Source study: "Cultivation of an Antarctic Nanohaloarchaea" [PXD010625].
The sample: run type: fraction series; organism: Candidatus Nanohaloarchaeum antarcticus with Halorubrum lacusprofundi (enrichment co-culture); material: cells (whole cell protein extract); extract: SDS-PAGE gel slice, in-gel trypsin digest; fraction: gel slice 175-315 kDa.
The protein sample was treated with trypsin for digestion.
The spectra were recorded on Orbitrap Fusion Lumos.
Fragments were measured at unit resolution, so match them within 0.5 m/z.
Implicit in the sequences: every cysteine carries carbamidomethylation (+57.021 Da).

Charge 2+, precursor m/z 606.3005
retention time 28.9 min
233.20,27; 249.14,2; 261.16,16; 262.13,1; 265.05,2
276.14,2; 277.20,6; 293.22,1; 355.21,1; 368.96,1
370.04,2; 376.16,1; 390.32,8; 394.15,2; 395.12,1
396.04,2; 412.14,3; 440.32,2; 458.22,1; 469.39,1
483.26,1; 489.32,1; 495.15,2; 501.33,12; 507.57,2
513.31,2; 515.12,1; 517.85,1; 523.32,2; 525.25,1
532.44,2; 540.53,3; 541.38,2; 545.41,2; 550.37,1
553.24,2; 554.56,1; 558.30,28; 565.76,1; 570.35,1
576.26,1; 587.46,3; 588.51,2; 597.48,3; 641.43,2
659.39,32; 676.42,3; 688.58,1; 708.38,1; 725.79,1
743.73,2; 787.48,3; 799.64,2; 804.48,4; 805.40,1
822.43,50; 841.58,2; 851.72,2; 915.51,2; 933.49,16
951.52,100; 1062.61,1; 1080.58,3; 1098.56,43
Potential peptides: {"IFEYTGPGAEK": 0.99}
Modifications: none
Elemental formula: C56H82N12O18
Precursor error: -0.5 ppm
Stretches of unproven order: P7-A9, E10-K11
Identified fragments: 233.20 a2; 261.16 b2; 276.14 y2; 390.32 b3; 501.33 y5; 558.30 y6; 597.48 parent-H2O^2+; 641.43 y7-H2O; 659.39 y7; 804.48 y8-H2O; 822.43 y8; 933.49 y9-H2O; 951.52 y9; 1080.58 y10-H2O; 1098.56 y10